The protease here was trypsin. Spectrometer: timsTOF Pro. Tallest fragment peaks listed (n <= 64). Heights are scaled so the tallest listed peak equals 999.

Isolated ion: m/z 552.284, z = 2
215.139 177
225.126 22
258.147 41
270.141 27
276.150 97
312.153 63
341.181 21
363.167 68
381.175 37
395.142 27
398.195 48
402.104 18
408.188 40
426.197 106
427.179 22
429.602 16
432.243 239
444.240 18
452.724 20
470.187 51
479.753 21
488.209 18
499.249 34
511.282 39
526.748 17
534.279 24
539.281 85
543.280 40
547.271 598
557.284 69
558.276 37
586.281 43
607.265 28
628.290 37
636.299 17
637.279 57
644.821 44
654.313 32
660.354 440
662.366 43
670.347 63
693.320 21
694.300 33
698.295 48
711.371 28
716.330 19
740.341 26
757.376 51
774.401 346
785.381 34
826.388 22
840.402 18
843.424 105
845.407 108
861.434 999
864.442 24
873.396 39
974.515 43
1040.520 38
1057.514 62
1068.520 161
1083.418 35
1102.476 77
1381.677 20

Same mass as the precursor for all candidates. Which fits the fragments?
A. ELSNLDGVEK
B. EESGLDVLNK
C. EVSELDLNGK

A, namely ELSNLDGVEK. The b and y ion matches total 8 for A, 2 for B and 2 for C.

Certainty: very strong, 99%
Peak assignments: 276.150 y2; 432.243 y4; 547.271 y5; 660.354 y6; 774.401 y7; 861.434 y8; 974.515 y9; 557.284 b5; 258.147 y2-18; 757.376 y7-17; 843.424 y8-18; 225.126 b2-18; 312.153 b3-18; 426.197 b4-18; 427.179 b4-17; 539.281 b5-18; 654.313 b6-18; 215.139 a2; 543.280 prec-18(2+)